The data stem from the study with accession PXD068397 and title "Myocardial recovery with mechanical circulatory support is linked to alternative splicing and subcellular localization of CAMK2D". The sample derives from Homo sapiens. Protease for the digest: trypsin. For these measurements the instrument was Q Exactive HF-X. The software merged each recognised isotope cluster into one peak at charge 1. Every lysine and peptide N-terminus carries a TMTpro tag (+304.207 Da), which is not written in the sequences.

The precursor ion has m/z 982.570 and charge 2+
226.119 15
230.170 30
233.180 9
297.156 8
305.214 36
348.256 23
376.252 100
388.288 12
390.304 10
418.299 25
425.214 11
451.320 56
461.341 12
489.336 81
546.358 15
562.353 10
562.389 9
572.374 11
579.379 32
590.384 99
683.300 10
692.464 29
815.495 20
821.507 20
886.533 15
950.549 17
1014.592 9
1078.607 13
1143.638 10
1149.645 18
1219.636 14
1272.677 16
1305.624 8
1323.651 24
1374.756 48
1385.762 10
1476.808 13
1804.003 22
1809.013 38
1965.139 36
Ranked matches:
- AITPQAQEELQK [0.99]
Mods: only the fixed ones | Molecular formula: C74[13C]14H148N18[15N]4O27 | Calculated mass: 1963.1235 Da | Share of listed intensity explained: 74% | Cleavages seen: 10 of 11 | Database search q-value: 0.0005 | From protein: A-kinase anchor protein 12 (AKAP12, Q02952) | Position in protein: 1758-1769 | Neutral mass: 1963.125 Da | Order not shown by the fragments: P4-Q5
Fragment assignments: y1 at 451.320, y2 at 579.379, y3 at 692.464, y4 at 821.507, y5 at 950.549, y6 at 1078.607, y7 at 1149.645, y9 at 1374.756, b1 at 376.252, b2 at 489.336, b3 at 590.384, b5 at 815.495, b6 at 886.533, b7 at 1014.592, b8 at 1143.638, b9 at 1272.677, b10 at 1385.762, y2-NH3 at 562.353, b3-H2O at 572.374, a1 at 348.256, a2 at 461.341, a3 at 562.389, internal PQ at 226.119, internal PQA at 297.156, internal PQAQ at 425.214, internal PQAQEE at 683.300, cleaved tag at 305.214